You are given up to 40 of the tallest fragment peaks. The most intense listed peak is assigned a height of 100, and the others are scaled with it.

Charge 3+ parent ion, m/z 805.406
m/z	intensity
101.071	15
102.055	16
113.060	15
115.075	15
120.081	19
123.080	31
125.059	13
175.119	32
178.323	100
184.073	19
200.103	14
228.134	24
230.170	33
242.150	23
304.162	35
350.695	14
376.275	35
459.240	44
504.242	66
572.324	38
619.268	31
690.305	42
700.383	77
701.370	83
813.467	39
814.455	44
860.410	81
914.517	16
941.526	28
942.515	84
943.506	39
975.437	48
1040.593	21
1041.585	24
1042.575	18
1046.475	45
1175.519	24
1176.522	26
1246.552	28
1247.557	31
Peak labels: y1 +R = 175.119, y2 +E = 304.162, y4 +AE = 504.242, y5 +D = 619.268, y6 +A = 690.305, y8 +GL = 860.410, y9 +D = 975.437, y10 +A = 1046.475, y11 +E = 1175.519, y12 +A = 1246.552, b2 +(tmt)-ND = 459.240, b3 +L = 572.324, b4 +Q = 700.383, b5 +L = 813.467, b6 +Q = 941.526, b7 +V = 1040.593, QA internal = 200.103, QV internal = 228.134, LQ internal = 242.150, immonium Q = 101.071, immonium E = 102.055, whole tag = 230.170, y11 13C = 1176.522, y12 13C = 1247.557
Assignment: (tmt)-NDLQLQVQAEADGLADAEER [high]
Modified residues: a TMT 6/10/11-plex tag on the N-terminus; Elemental formula: C97[13C]4H165N28[15N]O39; Share of listed intensity explained: 60%; Backbone bonds with an ion: 16 of 19; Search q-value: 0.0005; Protein's organism: Mus musculus; Observed mass: 2413.196 Da

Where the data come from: Organism of origin: Mus musculus. The sample: strain: C57BL/6J; material: quadriceps muscle; extract: TiO2 phosphopeptide enrichment (acetyl-lysine flow-through); sex: female; mixed groups: young, aged, aged + Corylin, pooled reference. The digest was prepared with trypsin. The mass spectrometer was Orbitrap Fusion Lumos.